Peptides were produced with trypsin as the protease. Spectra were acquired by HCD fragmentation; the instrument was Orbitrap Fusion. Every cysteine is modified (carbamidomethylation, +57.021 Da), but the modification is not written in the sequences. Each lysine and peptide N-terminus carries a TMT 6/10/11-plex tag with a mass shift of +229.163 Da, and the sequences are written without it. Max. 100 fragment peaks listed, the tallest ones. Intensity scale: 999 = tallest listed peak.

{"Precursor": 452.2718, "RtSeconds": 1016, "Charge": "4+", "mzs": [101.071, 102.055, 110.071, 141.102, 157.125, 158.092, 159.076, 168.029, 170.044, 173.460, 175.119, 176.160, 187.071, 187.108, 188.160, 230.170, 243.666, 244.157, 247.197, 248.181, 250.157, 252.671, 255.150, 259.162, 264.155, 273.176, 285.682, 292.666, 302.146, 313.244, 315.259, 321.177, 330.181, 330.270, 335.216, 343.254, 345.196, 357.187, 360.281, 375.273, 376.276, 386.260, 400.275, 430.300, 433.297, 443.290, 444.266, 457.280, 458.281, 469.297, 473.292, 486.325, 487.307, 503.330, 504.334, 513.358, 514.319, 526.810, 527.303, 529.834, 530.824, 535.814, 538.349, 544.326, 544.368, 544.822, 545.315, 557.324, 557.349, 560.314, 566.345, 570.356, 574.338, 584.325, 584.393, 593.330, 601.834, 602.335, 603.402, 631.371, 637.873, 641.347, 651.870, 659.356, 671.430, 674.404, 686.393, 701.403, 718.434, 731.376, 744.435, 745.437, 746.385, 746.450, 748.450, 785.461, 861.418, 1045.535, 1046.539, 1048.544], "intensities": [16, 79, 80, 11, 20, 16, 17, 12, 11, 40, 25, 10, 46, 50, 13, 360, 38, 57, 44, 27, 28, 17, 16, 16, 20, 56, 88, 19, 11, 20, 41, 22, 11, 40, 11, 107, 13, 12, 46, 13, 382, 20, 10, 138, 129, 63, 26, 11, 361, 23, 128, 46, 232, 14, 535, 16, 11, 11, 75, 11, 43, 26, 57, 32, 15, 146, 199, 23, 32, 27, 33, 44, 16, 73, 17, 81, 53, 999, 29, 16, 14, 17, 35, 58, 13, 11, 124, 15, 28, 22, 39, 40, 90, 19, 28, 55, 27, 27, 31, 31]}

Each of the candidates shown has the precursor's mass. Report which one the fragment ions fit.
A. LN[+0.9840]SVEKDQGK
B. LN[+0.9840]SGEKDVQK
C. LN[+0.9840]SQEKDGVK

B. Matched b and y ions by option: 6 for A, 13 for B and 5 for C.

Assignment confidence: 0.99
Explained peaks:
- b4, 602.335
- y2, 504.334
- y1, 376.276
- b2, 458.281
- cleaved tag, 230.170
- y2-17, 487.307
- b3, 545.315
- b6^2, 544.822
- int KD, 473.292
- b1, 343.254
- b7-18^2, 593.330
- imm. E, 102.055
- b3-18, 527.303
- b4-18, 584.325
- int GEKD, 659.356
- y5^2, 538.349
- y2-17^2, 244.157
- y2-18, 486.325
- int GE, 187.071
- a1, 315.259
- b8^2, 651.870
- int GEK, 544.326
- y3, 603.402
- y4, 718.434
- b6-18^2, 535.814
- b5, 731.376
- y2^2, 252.671
- int GE-28, 159.076
- a4, 574.338
- imm. Q, 101.071
- y4-17, 701.403
- y5-17^2, 529.834